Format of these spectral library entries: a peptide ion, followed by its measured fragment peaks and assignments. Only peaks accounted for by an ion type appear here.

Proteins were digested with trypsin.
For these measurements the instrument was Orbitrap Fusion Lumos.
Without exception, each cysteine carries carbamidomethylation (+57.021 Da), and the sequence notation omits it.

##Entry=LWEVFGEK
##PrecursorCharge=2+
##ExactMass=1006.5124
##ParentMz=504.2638
mz         intensity  Annotation
--------------------------------
102.054    0.019      immonium E
120.081    0.092      immonium F
129.102    0.087      y1-H2O
130.086    0.058      y1-NH3
147.113    0.141      y1
159.091    0.122      immonium W
187.070    0.020      int(GE)
201.123    0.033      int(EV-CO)
205.097    0.024      int(FG)
219.149    0.033      int(VF-CO)
229.116    0.042      int(EV)
247.143    0.028      int(VF)
258.142    0.044      y2-H2O
272.175    0.387      a2
276.155    0.056      y2
300.170    0.213      b2
316.129    0.070      int(WE)
333.176    0.265      y3
334.139    0.065      int(FGE)
358.174    0.036      int(EVF-H2O)
376.186    0.013      int(EVF)
415.196    0.064      int(WEV)
429.211    0.044      b3
433.207    0.030      int(EVFG)
480.244    0.439      y4
579.313    0.303      y5
690.342    0.196      y6-H2O
708.355    1.000      y6
877.408    0.115      y7-NH3
894.433    0.534      y7
P(correct): 99%

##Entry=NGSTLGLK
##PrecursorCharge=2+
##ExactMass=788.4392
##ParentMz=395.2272
mz         intensity  Annotation
--------------------------------
129.102    0.366      y1-H2O
130.086    0.282      y1-NH3
144.077    0.134      a2
147.113    0.680      y1
171.112    0.064      int(LG)
260.196    0.250      y2
272.161    0.140      int(TLG)
317.218    1.000      y3
430.301    0.336      y4
531.351    0.562      y5
618.383    0.177      y6
675.403    0.287      y7
P(correct): 99%

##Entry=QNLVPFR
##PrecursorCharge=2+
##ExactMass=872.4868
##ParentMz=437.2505
mz         intensity  Annotation
--------------------------------
101.071    0.053      a1
120.080    0.014      immonium F
158.092    0.021      y1-NH3
175.119    0.258      y1
185.164    0.100      int(LV-CO)
200.139    0.022      int(NL-CO)
213.159    0.031      int(LV)
217.133    0.042      int(PF-CO)
225.098    0.144      b2-H2O
226.081    0.075      b2-NH3
228.134    0.021      int(NL)
243.108    0.059      b2
245.128    0.041      int(PF)
305.159    0.058      y2-NH3
322.187    0.040      y2
327.200    0.011      int(NLV)
338.181    0.080      b3-H2O
339.165    0.136      b3-NH3
356.192    0.038      b3
401.228    0.033      y3-H2O
402.213    0.136      y3-NH3
419.239    1.000      y3
518.307    0.248      y4
631.391    0.264      y5
728.405    0.018      y6-NH3
745.434    0.112      y6
P(correct): 99%